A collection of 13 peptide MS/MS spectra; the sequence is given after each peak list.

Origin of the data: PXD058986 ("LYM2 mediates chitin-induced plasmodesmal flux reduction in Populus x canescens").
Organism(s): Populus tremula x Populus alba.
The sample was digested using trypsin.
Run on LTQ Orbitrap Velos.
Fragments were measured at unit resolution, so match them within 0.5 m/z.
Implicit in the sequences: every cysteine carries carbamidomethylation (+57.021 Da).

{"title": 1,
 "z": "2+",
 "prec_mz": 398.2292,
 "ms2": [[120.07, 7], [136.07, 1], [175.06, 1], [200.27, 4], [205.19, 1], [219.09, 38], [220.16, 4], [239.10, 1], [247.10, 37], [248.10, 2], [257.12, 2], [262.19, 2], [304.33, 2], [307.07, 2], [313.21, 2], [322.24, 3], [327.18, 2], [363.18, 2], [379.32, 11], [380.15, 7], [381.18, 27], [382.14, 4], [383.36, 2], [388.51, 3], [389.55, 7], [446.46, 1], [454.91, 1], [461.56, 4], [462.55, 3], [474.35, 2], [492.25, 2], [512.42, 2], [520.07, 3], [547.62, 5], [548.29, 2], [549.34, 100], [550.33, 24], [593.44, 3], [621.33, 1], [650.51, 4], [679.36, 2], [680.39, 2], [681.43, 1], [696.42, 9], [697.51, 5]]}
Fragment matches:
mz,ion
322.24,y2
492.25,y4
549.34,y5
696.42,y6
247.10,b2
219.09,a2
593.44,a6
120.07,imm(F)
550.33,y5 isotope
697.51,y6 isotope
Plausible peptides: {"VFGGLFR": "98%"}

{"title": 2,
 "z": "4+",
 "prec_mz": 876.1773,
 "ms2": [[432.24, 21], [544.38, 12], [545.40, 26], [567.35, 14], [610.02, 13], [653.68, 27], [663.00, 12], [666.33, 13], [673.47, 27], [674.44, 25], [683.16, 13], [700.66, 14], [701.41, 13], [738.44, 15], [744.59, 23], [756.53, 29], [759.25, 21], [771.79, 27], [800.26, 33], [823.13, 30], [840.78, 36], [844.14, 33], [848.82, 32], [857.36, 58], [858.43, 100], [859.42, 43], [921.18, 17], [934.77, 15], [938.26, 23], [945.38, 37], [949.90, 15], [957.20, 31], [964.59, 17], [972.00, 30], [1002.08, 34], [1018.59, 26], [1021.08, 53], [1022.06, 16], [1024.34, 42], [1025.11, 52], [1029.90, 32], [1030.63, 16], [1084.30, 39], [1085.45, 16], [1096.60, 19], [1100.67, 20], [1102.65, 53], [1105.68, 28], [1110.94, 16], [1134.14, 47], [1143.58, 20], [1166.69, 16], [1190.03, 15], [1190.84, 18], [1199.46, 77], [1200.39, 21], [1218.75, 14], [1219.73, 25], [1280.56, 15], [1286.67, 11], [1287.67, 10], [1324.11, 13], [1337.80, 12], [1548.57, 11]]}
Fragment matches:
mz,ion
432.24,y3
545.40,y4
673.47,y5
744.59,y6
858.43,y7
945.38,y8
1105.68,y9
1218.75,y10
610.02,y10++
1002.08,y27+++
759.25,b7
857.36,b16++
957.20,b18++
1021.08,b19++
1199.46,b23++
1084.30,b21-H2O++
859.42,y7 isotope
Plausible peptides: {"VVNSVIM[Oxidation]NHVTIGDGCSIQGSVICSNAQLQER": "90%"}

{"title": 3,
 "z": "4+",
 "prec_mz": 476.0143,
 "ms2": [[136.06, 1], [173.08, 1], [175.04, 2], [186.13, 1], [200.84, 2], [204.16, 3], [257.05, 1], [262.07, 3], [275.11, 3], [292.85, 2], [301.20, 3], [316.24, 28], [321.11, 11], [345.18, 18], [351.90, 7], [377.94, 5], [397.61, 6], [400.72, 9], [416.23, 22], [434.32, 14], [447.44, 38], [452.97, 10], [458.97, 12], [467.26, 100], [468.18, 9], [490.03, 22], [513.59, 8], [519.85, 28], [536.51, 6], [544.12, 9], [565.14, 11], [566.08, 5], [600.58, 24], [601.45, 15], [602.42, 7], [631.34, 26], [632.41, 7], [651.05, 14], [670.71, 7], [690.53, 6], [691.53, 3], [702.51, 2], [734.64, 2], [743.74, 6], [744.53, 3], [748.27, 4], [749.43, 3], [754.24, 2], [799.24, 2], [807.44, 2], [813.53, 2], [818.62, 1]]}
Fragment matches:
mz,ion
175.04,y1
345.18,y3
416.23,y4
544.12,y5
301.20,y6++
702.51,y7
565.14,b11++
600.58,b12++
400.72,b12+++
651.05,b13++
434.32,b13+++
519.85,b16+++
447.44,b14-H2O+++
Plausible peptides: {"RKDPGTVFVAGATGQAGIR": "99%"}

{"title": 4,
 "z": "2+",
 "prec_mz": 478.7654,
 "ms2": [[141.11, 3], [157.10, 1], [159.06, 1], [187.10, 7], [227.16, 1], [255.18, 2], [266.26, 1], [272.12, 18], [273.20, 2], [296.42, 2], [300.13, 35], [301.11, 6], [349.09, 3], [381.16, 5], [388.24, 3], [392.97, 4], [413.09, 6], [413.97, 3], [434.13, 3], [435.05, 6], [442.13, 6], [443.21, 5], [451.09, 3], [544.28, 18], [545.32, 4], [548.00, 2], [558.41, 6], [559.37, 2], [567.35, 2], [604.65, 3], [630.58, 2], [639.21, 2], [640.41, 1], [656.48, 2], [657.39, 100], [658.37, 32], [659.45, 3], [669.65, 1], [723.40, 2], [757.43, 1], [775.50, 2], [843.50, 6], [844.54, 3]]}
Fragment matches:
mz,ion
381.16,y3
544.28,y4
657.39,y5
843.50,y6
300.13,b2
723.40,b5
558.41,b4-H2O
272.12,a2
159.06,imm(W)
545.32,y4 isotope
559.37,b4-H2O isotope
658.37,y5 isotope
844.54,y6 isotope
Plausible peptides: {"LWLYFSK": "99%"}

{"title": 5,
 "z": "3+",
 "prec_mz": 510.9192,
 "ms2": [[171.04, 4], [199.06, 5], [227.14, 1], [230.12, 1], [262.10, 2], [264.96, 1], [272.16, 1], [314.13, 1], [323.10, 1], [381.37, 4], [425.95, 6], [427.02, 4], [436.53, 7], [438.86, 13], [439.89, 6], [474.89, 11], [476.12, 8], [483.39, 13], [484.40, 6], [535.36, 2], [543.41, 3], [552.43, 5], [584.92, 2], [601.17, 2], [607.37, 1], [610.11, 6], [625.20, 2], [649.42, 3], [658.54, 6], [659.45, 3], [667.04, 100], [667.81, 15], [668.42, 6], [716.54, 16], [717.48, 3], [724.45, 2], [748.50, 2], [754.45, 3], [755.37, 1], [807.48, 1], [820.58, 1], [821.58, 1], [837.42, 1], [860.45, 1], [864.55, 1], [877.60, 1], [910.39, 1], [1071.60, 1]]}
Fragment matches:
mz,ion
262.10,y2
837.42,y7
552.43,y9++
610.11,y10++
716.54,y12++
199.06,b2
649.42,y5-H2O
543.41,y9-H2O++
438.86,y11-H2O+++
171.04,a2
667.04,y11++ or y5
Plausible peptides: {"VVNDEHIGYLEDK": "99%"}

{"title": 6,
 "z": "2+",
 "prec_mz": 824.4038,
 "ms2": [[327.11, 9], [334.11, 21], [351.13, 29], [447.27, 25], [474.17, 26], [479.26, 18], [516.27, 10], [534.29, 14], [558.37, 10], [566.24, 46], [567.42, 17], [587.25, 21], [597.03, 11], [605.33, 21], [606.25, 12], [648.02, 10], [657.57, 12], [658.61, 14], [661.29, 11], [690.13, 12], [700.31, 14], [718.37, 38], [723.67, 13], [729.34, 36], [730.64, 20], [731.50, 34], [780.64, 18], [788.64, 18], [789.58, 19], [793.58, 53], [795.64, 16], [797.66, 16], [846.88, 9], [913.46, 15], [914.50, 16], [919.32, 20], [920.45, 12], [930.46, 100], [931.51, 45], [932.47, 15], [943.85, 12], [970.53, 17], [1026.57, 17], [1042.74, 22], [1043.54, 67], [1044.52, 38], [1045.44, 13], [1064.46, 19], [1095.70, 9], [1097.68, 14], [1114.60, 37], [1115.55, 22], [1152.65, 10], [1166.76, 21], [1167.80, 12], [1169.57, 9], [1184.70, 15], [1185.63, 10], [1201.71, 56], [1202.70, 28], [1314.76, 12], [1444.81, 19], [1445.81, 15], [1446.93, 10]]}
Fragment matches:
mz,ion
351.13,y3
479.26,y4
566.24,y5
729.34,y6
930.46,y8
1043.54,y9
1114.60,y10
1201.71,y11
1314.76,y12
731.50,y13++
334.11,b3
447.27,b4
534.29,b5
605.33,b6
718.37,b7
1169.57,b11
913.46,y8-NH3
516.27,b5-H2O
587.25,b6-H2O
700.31,b7-H2O
1064.46,b10-H2O
1444.81,b13 or y13-NH3
567.42,y5 isotope
931.51,y8 isotope
1044.52,y9 isotope
1115.55,y10 isotope
1202.70,y11 isotope
Plausible peptides: {"DAFLSALNSYSQFGK": "99%"}

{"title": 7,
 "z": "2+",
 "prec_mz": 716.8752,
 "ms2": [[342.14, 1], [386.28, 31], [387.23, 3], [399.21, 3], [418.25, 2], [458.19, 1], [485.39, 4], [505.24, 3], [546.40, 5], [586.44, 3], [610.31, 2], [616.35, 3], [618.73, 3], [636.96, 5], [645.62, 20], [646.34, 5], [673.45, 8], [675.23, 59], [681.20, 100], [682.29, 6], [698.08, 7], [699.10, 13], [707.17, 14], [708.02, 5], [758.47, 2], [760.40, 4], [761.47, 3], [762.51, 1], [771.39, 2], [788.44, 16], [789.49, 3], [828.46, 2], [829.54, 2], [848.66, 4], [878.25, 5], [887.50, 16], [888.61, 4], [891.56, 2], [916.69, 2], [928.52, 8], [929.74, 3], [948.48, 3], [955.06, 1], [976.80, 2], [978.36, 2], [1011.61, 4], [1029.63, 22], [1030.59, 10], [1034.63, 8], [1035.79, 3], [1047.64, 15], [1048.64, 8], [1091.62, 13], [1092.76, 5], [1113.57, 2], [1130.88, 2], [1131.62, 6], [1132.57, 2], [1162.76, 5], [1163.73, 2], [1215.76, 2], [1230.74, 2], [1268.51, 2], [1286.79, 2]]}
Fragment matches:
mz,ion
386.28,y4
485.39,y5
586.44,y6
673.45,y7
788.44,y8
887.50,y9
1034.63,y10
1091.62,y11
1162.76,y12
681.20,y14++
399.21,b5
760.40,b8
948.48,b10
1047.64,b11
1029.63,b11-H2O
387.23,y4 isotope
789.49,y8 isotope
888.61,y9 isotope
1035.79,y10 isotope
1048.64,b11 isotope
1092.76,y11 isotope
1163.73,y12 isotope
Plausible peptides: {"AAQAGFVDSTVPAAK": "99%"}

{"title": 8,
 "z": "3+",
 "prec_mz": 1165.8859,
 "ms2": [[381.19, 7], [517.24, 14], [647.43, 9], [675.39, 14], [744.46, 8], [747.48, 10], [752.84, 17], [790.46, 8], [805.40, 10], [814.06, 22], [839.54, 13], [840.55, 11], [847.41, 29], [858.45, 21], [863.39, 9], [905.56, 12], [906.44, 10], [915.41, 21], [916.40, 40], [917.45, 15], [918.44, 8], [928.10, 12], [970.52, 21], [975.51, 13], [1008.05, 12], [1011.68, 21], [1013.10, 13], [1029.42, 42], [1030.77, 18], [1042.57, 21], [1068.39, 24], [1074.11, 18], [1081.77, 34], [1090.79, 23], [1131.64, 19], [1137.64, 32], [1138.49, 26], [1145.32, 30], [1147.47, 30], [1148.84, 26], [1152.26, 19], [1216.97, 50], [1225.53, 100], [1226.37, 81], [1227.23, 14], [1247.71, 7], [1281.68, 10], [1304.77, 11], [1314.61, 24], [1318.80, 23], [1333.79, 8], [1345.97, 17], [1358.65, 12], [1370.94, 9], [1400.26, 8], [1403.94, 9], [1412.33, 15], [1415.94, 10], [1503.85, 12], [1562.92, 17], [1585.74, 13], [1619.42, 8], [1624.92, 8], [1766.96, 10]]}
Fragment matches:
mz,ion
747.48,y7
905.56,y9
1131.64,y11
1333.79,y13
1503.85,y15
915.41,y18++
1090.79,y21++
1225.53,y24++
1281.68,y25++
675.39,b6
790.46,b7
847.41,b8
1403.94,b28++
1008.05,y20-H2O++
381.19,b4-H2O
916.40,b9-H2O
1029.42,b10-H2O
647.43,a6
1081.77,b21++ or y21-H2O++
917.45,b9-H2O isotope
Plausible peptides: {"[Gln->pyro-Glu]-QSLSYLDGSLPGDFGFDPLGLSDPEGTGGFIEPK": "90%"}

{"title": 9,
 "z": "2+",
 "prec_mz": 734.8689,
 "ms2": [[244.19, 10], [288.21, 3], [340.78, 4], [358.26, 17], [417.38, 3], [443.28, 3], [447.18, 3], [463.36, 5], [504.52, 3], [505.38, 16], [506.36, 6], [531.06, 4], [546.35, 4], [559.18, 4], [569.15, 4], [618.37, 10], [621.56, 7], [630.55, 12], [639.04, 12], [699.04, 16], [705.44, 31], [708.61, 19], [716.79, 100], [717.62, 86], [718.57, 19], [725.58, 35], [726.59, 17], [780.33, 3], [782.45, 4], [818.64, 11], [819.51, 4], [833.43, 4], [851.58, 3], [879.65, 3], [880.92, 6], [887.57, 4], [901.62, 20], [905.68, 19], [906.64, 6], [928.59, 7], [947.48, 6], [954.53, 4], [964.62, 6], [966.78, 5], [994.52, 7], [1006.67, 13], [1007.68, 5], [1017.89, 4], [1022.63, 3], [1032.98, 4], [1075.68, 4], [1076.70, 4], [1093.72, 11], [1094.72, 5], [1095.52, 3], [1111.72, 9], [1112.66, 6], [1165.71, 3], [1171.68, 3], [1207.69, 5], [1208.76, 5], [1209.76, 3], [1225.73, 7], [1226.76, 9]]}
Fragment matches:
mz,ion
505.38,y4
618.37,y5
705.44,y6
818.64,y7
905.68,y8
1006.67,y9
1093.72,y10
463.36,b5
851.58,b9
964.62,b10
1111.72,b11
1225.73,b12
887.57,y8-H2O
1075.68,y10-H2O
639.04,y12-H2O++
546.35,b6-H2O
833.43,b9-H2O
947.48,b10-NH3
244.19,y2 or b3-H2O
358.26,y3 or b4-H2O
725.58,p-H2O++
506.36,y4 isotope
819.51,y7 isotope
906.64,y8 isotope
1007.68,y9 isotope
1112.66,b11 isotope
Plausible peptides: {"SSSNSTSLSIFNPK": "99%"}

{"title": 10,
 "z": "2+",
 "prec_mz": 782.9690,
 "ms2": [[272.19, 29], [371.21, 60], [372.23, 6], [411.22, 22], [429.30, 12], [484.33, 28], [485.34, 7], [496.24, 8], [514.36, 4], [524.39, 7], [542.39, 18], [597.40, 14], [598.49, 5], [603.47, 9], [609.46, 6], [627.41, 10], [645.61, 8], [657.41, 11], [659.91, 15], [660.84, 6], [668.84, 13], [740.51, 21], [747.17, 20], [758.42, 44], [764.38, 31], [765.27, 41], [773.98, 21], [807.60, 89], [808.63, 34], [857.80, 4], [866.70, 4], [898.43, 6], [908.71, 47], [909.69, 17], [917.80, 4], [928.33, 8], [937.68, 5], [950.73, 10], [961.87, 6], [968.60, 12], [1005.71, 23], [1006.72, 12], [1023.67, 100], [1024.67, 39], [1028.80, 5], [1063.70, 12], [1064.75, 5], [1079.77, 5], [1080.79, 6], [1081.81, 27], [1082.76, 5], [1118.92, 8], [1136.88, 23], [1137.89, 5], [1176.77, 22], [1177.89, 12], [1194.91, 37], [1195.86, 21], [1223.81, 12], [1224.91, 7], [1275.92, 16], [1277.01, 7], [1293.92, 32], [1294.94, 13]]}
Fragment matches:
mz,ion
272.19,y2
371.21,y3
484.33,y4
597.40,y5
807.60,y7
908.71,y8
1023.67,y9
1136.88,y10
1223.81,y11
668.84,y12++
429.30,b4
542.39,b5
657.41,b6
758.42,b7
968.60,b9
1081.81,b10
1194.91,b11
1293.92,b12
1005.71,y9-H2O
1118.92,y10-H2O
603.47,y11-H2O++
411.22,b4-H2O
524.39,b5-H2O
740.51,b7-H2O
950.73,b9-H2O
1063.70,b10-H2O
1176.77,b11-H2O
1275.92,b12-H2O
514.36,a5
773.98,p-H2O++
372.23,y3 isotope
485.34,y4 isotope
598.49,y5 isotope
808.63,y7 isotope
909.69,y8 isotope
1006.72,y9-H2O isotope
1024.67,y9 isotope
1064.75,b10-H2O isotope
1082.76,b10 isotope
1137.89,y10 isotope
1177.89,b11-H2O isotope
1195.86,b11 isotope
1224.91,y11 isotope
1277.01,b12-H2O isotope
1294.94,b12 isotope
Plausible peptides: {"LDLSLDTPIIIVPR": "99%"}

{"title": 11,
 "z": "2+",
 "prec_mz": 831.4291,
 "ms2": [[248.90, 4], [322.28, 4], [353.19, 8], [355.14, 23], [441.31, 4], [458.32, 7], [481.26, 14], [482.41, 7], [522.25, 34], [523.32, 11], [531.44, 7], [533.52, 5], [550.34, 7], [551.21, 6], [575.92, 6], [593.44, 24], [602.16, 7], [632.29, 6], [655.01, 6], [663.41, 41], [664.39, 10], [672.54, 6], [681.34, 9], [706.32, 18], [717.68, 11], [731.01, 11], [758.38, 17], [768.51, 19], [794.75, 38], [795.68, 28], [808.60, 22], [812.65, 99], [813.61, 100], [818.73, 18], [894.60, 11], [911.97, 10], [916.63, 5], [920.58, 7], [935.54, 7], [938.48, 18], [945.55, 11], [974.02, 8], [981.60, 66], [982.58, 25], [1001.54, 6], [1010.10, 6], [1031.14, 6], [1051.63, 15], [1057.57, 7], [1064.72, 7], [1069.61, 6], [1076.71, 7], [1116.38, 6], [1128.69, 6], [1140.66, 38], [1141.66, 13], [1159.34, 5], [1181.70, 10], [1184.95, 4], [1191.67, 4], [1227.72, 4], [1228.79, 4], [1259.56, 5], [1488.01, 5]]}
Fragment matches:
mz,ion
322.28,y2
522.25,y4
593.44,y5
706.32,y6
894.60,y8
981.60,y9
1181.70,y11
353.19,b3
481.26,b4
681.34,b6
768.51,b7
1069.61,b10
1140.66,b11
1227.72,b12
1488.01,b14
1076.71,y10-H2O
550.34,b5-H2O
663.41,b6-H2O
938.48,b9-H2O
1051.63,b10-H2O
523.32,y4 isotope
982.58,y9 isotope
1141.66,b11 isotope
Plausible peptides: {"[Gln->pyro-Glu]-QQLQSISTSLASLM[Oxidation]R": "99%"}

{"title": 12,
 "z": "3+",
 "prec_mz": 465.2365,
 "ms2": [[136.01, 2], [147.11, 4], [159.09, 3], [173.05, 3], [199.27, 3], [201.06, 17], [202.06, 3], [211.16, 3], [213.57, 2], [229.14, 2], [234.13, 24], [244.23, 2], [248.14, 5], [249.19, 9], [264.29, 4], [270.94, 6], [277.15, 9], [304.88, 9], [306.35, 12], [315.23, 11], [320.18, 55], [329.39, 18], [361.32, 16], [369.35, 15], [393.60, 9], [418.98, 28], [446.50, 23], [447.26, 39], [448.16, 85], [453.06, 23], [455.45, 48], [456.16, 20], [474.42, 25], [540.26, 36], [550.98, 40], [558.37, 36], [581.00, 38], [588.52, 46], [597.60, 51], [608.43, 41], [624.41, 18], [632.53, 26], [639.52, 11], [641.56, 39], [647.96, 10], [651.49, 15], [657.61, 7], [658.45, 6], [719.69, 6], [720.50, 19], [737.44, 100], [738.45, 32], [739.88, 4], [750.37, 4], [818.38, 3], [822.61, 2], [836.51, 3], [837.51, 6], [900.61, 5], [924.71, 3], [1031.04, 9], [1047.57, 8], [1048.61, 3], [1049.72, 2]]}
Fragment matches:
mz,ion
147.11,y1
234.13,y2
608.43,y5
304.88,y5++
737.44,y6
369.35,y6++
836.51,y7
418.98,y7++
597.60,y12++
201.06,b2
558.37,b7
329.39,b8++
393.60,b9++
900.61,b10
1047.57,b11
581.00,b12++
624.41,b13++
720.50,y6-NH3
320.18,b8-H2O++
173.05,a2
244.23,a3
315.23,a4
738.45,y6 isotope
1048.61,b11 isotope
Plausible peptides: {"AEAAGASVENFLSK": "99%"}

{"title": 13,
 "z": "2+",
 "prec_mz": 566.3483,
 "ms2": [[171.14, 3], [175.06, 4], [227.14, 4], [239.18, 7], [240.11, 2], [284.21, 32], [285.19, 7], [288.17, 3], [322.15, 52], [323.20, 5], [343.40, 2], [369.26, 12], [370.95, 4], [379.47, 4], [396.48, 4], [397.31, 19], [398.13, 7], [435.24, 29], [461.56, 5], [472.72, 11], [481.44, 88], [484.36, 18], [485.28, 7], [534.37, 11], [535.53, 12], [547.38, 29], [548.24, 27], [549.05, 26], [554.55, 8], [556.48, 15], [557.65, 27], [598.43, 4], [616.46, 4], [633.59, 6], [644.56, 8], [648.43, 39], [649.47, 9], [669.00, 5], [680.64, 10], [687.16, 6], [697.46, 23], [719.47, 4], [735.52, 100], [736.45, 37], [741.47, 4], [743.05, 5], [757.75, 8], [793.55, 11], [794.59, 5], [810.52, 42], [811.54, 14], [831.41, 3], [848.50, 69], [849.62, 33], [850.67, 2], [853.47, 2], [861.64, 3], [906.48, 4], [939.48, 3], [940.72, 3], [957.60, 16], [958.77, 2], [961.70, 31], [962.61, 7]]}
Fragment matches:
mz,ion
175.06,y1
322.15,y2
435.24,y3
534.37,y4
648.43,y5
735.52,y6
848.50,y7
961.70,y8
481.44,y8++
171.14,b2
284.21,b3
397.31,b4
484.36,b5
598.43,b6
697.46,b7
810.52,b8
957.60,b9
831.41,y7-NH3
793.55,b8-NH3
369.26,a4
557.65,p-H2O++
485.28,b5 isotope
649.47,y5 isotope
736.45,y6 isotope
794.59,b8-NH3 isotope
811.54,b8 isotope
849.62,y7 isotope
958.77,b9 isotope
962.61,y8 isotope
Plausible peptides: {"GIIISNVIFR": "99%"}